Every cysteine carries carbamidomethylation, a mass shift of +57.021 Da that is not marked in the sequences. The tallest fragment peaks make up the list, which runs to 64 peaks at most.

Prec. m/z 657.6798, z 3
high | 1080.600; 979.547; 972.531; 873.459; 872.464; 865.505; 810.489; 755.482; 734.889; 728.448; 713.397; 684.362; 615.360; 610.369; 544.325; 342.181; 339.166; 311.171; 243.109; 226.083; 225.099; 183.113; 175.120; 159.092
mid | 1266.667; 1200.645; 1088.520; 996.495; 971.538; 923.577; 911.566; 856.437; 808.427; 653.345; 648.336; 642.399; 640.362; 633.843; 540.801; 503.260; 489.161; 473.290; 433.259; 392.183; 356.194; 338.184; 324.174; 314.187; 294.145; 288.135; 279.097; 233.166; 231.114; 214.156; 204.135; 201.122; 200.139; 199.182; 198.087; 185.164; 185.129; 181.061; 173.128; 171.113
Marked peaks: {"175.120": "y1", "473.290": "y4", "544.325": "y5", "615.360": "y6", "728.448": "y7", "865.505": "y8", "433.259": "y8++", "979.547": "y9", "1080.600": "y10", "540.801": "y10++", "1266.667": "y11", "633.843": "y11++", "684.362": "y12++", "734.889": "y13++", "808.427": "y14++", "243.109": "b2", "356.194": "b3", "503.260": "b4", "856.437": "y15-NH3++", "225.099": "b2-H2O", "226.083": "b2-NH3", "338.184": "b3-H2O", "339.166": "b3-NH3", "1088.520": "b9-H2O", "185.129": "int(LA)", "288.135": "int(TW)", "159.092": "imm(W)"}
Peptide call: QNLFTTWTNHLAAANIR 0.99
Share of listed intensity explained: 49%
Backbone bonds with an ion: 13 of 16
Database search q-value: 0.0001
Order taken from the database: Q1-N2, A14-I16

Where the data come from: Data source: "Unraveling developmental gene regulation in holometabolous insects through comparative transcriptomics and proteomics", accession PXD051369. The analysed material came from Bombyx mori. Recorded for this sample: material: whole animal; time: egg, freshly laid (white); stage: egg. Digestion: trypsin. Instrument = Orbitrap Exploris 480; fragmentation = HCD.